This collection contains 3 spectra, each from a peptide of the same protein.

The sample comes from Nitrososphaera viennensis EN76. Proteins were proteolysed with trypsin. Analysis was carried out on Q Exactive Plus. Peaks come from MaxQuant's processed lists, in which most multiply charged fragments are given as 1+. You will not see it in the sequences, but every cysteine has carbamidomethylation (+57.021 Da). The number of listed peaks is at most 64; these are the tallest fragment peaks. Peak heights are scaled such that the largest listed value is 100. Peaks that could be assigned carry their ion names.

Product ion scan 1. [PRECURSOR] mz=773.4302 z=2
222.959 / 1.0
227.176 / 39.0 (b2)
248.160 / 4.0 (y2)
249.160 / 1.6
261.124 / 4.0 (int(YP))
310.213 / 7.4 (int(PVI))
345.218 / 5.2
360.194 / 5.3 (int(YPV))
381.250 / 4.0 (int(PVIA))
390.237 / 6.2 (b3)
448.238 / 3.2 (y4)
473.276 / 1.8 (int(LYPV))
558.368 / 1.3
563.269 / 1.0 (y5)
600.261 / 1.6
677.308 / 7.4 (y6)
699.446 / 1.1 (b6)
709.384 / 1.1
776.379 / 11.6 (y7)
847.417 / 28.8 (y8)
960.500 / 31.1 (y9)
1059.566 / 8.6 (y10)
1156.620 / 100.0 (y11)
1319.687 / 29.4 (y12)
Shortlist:
1. LLYPVIAVNDAETK (near certain)

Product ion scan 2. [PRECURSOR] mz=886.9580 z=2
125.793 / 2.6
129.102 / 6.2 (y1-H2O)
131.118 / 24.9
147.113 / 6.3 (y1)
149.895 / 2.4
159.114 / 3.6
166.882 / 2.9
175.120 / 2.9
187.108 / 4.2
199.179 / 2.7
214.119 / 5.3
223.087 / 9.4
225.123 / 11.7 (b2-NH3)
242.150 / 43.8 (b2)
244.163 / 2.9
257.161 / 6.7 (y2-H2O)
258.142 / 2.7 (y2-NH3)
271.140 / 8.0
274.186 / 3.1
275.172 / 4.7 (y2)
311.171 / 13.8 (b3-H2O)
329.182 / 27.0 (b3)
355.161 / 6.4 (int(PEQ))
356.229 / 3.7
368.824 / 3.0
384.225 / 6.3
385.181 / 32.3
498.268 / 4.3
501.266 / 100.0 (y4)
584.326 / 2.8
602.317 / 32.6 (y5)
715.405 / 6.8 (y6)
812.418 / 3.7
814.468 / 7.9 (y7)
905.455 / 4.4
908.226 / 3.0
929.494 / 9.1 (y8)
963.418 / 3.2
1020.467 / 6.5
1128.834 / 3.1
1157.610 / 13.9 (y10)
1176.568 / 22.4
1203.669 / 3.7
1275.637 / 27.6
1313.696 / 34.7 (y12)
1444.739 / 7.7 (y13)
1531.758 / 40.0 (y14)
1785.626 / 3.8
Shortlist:
1. LQSMGVDIDVLTPEQK (near certain)

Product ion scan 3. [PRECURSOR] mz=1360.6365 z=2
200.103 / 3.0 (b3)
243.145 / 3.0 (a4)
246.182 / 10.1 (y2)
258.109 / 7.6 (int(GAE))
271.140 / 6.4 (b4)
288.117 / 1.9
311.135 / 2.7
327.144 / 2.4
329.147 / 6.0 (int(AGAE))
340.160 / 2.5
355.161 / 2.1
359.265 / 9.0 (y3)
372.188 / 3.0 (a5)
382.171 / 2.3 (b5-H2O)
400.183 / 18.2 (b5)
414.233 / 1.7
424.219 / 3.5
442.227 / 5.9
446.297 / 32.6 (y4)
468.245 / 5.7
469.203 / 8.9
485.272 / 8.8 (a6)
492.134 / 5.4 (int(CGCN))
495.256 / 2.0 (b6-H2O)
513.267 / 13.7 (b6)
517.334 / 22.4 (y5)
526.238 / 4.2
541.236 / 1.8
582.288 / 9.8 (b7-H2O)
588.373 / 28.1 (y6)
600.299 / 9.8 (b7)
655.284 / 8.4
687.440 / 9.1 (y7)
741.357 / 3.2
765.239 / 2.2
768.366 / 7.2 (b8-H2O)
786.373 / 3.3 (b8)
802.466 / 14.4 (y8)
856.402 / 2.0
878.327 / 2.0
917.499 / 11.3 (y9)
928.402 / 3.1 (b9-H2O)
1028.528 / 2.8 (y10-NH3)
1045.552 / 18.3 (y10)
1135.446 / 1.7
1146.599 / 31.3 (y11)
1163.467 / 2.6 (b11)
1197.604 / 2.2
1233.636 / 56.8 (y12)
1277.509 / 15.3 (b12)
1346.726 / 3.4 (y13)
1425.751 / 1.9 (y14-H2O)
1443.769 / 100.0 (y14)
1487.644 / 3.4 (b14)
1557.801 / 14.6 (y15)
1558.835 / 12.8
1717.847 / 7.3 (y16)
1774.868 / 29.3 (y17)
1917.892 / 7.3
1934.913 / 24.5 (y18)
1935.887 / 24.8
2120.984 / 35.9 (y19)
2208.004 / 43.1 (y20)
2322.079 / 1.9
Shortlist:
1. AAGAELSWCGCNPLSTQDDVAASLVK (near certain)

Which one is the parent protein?
Adenosylhomocysteinase (ahcY1, A0A060HIF9).

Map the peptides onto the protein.
AAGAELSWCGCNPLSTQDDVAASLVK (73-98), LLYPVIAVNDAETK (180-193), LQSMGVDIDVLTPEQK (406-421).

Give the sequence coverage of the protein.
Of the 431 residues in the protein, the peptides cover 56, or 13%.